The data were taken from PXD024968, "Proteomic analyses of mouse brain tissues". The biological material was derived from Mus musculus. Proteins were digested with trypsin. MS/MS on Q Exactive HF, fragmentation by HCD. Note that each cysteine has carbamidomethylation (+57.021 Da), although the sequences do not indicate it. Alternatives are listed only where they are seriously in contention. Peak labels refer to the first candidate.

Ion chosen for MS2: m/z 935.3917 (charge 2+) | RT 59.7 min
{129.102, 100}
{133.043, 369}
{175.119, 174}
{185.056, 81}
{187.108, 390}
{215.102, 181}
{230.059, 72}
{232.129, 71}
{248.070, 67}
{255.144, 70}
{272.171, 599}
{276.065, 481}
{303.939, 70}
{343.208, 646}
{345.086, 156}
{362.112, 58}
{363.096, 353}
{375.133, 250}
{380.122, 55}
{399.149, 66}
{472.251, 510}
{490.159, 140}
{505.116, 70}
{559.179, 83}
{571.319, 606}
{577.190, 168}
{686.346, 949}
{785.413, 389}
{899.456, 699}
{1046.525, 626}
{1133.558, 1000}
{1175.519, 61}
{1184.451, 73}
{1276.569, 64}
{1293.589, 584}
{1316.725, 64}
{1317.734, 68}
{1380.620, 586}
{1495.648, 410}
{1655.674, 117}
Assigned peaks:
m/z 175.12: y1
m/z 272.17: y2
m/z 343.21: y3
m/z 472.25: y4
m/z 571.32: y5
m/z 686.35: y6
m/z 785.41: y7
m/z 899.46: y8
m/z 1046.53: y9
m/z 1133.56: y10
m/z 1293.59: y11
m/z 1380.62: y12
m/z 1495.65: y13
m/z 1655.67: y14
m/z 215.10: b2
m/z 375.13: b3
m/z 490.16: b4
m/z 577.19: b5
m/z 255.14: y2-NH3
m/z 1276.57: y11-NH3
m/z 559.18: b5-H2O
m/z 187.11: a2
m/z 230.06: internal-SC-H2O
m/z 248.07: internal-SC
m/z 276.07: internal-CD
m/z 345.09: internal-CDS-H2O
m/z 363.10: internal-CDS
m/z 133.04: imm. C(cam)
Potential peptides: {"DVCDSCSFNVDVEAPR": "high, 99%"}
PTMs: only the fixed ones
Chemical formula: C75H116N22O30S2
Cleavages seen: 14 of 15
Protein match: Myosin-binding protein C, fast-type (Mybpc2, Q5XKE0)
Protein's organism: Mus musculus
Precursor neutral mass: 1868.769 Da
Order not fixed by the main ion series: D1-V2